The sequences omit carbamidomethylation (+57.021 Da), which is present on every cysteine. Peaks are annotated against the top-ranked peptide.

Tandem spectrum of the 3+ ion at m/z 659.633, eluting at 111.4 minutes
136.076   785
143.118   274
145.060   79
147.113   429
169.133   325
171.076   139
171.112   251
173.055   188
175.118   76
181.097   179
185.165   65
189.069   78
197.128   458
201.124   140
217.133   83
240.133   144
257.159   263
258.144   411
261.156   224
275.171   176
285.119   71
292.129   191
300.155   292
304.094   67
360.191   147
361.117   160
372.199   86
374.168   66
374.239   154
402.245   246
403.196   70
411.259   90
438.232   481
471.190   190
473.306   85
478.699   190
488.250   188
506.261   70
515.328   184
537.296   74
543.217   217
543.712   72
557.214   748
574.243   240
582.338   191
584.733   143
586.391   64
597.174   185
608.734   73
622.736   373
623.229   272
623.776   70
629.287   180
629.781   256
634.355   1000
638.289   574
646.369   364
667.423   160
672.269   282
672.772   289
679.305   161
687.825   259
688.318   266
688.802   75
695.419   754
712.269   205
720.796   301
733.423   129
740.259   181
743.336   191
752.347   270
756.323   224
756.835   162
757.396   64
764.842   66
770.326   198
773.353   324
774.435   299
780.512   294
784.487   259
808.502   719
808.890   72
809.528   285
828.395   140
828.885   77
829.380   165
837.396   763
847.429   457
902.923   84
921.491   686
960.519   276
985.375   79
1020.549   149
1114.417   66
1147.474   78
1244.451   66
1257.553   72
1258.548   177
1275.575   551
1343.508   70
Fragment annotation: y1 +K = 147.11, y2 +Q = 275.17, y3 +Y = 438.23, y4 +V = 537.30, y5 +P = 634.36, y6 +V = 733.42, y10 = 1275.58, y10^2 = 638.29, y11^2 +V = 687.83, y12^2 +E = 752.35, y13^2 +I = 808.89, y14^2 +G = 837.40, y15^2 +M = 902.92, b2 +GD = 173.06, b3 +M = 304.09, b4 +G = 361.12, b11 = 1244.45, y2-H2O = 257.16, y2-NH3 = 258.14, y7-NH3 = 847.43, y10-H2O = 1257.55, y10-NH3 = 1258.55, y10-H2O^2 = 629.29, y10-NH3^2 = 629.78, y11-NH3^2 = 679.31, y12-H2O^2 = 743.34, y14-H2O^2 = 828.40, y14-NH3^2 = 828.89, a2 = 145.06, int GIE = 300.16, int PVY = 360.19, int PVYQ = 488.25, imm(Y) = 136.08
Proposed peptides:
  GDMGIEVPFEMVPVYQK with a calcium ion in place of two protons (+37.947 Da); the site is not settled - highly likely
Protein: Pyruvate kinase (pyk, A0AAX1K3G1)
Protein positions: 273-289
Observed mass: 1975.877 Da

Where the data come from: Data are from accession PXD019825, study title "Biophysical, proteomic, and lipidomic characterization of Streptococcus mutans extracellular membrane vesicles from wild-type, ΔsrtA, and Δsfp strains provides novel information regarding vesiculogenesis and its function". Species sampled: Streptococcus mutans serotype C. Sample conditions: material: cytoplasmic membrane; medium: Terleckyj defined medium; genotype: srtA deletion. The enzyme used for digestion was trypsin. These spectra were measured on Q Exactive HF.